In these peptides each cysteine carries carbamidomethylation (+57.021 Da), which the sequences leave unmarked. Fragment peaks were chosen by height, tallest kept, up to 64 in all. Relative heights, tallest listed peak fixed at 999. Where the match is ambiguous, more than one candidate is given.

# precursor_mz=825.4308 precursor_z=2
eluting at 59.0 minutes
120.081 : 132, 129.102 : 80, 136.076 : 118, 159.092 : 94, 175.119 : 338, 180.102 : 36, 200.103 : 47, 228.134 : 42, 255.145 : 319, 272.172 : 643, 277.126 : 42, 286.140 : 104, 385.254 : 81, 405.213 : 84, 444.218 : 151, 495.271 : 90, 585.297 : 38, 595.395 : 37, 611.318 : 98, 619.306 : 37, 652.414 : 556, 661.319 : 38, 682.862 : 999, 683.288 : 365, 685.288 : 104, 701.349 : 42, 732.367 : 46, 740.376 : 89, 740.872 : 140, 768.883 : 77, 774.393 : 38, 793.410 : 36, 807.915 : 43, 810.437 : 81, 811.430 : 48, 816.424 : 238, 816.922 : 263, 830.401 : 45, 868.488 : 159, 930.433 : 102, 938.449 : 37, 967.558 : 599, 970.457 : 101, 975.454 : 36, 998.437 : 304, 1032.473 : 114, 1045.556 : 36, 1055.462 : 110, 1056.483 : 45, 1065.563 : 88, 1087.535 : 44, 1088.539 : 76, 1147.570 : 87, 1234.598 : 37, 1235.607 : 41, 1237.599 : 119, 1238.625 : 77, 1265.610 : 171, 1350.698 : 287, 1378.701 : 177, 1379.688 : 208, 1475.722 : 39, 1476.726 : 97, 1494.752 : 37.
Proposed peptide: IGDFIDVSEGPLIPR plus a sodium ion in place of a proton (+21.982 Da), site not determined
Match probability: 0.90
Other contenders: nothing close
Source protein: Large ribosomal subunit protein mL39 (MRPL39, Q9NYK5)
Protein positions: 257-271
Ion assignments: 682.862 y12^2+, 272.172 y2, 967.558 y9, 652.414 y6, 683.288 b6, 175.119 y1, 255.145 y2-NH3, 998.437 b9, 1350.698 a13, 816.922 parent-NH3^2+, 816.424 parent-H2O^2+, 1378.701 b13, 1265.610 b12, 868.488 y8, 740.872 y13^2+ M+1, 120.081 imm F, 1237.599 a12, 1055.462 b10, 286.140 b3, 740.376 y13^2+, 385.254 y3, 768.883 y14^2+, 1087.535 y10-NH3, 1475.722 b14, 595.395 y5

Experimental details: Source species: Homo sapiens. Conditions of this sample: strain: HEK293T; material: cells; treatment: paclitaxel (mitotic arrest); time: mitosis; medium: DMEM with 10% fetal bovine serum; extract: anti-FLAG immunoprecipitation, in-gel digest. Protein digestion was performed with trypsin. Recorded with HCD fragmentation (instrument: Q Exactive HF).